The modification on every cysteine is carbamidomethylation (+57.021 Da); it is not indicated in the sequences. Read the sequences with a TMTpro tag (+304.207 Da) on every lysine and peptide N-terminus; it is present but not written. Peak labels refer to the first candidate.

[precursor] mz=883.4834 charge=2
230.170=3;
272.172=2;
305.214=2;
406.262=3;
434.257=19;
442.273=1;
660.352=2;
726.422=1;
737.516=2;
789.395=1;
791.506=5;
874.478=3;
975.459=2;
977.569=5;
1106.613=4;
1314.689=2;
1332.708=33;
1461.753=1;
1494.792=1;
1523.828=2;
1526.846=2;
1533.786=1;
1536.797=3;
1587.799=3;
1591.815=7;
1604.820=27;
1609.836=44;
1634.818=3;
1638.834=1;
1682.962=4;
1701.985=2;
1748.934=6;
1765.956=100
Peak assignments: p at 1765.956, y9 at 1332.708, b1 at 434.257, y6 at 977.569, y4 at 791.506, y7 at 1106.613, p-H2O++ at 874.478, a1 at 406.262, tag ion at 305.214, y2 at 272.172, y9-H2O at 1314.689, b3 at 660.352, b6 at 975.459, b8 at 1494.792, b4 at 789.395
Top hit: EPEEGESKPR
ID confidence: high, 99%
Mods: only the fixed ones; Formula: C63[13C]14H126N16[15N]4O26; Monoisotopic mass: 1764.9503 Da; Error: +1.1 ppm; Explained intensity: 62%; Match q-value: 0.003; Protein: Troponin T, cardiac muscle isoform X1 (TNNT2, A0A9F2N9I6); Organism: Python bivittatus; Stretches of unproven order: P2-E3, G5-E6, S7-K8, P9-R10

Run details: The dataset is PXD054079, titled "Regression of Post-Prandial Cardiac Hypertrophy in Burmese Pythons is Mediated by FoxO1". The specimen is from Python bivittatus. Sample details: material: heart ventricle tissue; mixed: pooled feeding timepoints (TMT multiplex). Protease used: trypsin. Instrument = Q Exactive HF-X. The software merged each recognised isotope cluster into one peak at charge 1.